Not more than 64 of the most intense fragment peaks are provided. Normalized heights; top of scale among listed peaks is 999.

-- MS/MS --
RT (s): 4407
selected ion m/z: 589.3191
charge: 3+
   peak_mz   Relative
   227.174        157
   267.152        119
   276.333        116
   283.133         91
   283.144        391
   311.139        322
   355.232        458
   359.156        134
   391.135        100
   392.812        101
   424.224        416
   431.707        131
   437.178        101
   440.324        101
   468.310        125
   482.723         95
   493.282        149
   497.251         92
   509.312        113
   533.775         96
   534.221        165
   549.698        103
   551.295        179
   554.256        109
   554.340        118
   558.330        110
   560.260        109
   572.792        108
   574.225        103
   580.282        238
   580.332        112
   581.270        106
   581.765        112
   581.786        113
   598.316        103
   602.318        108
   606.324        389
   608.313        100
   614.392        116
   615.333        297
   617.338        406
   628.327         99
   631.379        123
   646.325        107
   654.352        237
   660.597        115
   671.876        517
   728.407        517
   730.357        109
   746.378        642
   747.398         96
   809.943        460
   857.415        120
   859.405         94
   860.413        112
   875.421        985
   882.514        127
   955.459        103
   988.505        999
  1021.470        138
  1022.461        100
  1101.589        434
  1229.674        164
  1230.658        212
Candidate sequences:
1) FYLIQLLEENNNKK | 99%
Mods: none; Molecular formula: C81H128N20O24; Calculated mass: 1764.9410 Da; Precursor error: -3.1 ppm; Share of listed intensity explained: 58%; Cleavages seen: 9 of 13; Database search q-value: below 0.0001; Observed mass: 1764.935 Da
Assigned peaks:
617.338 y5
746.378 y6
875.421 y7
988.505 y8
1101.589 y9
551.295 y9++
615.333 y10++
671.876 y11++
728.407 y12++
809.943 y13++
311.139 b2
424.224 b3
857.415 y7-H2O
606.324 y10-H2O++
283.144 a2
227.174 internal LI
355.232 internal LIQ

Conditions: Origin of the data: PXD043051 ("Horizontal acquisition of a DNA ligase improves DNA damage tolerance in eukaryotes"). Species: Adineta vaga. Sample conditions: material: whole animal soluble protein extract. The sample was digested using trypsin. Instrument of acquisition: timsTOF Pro.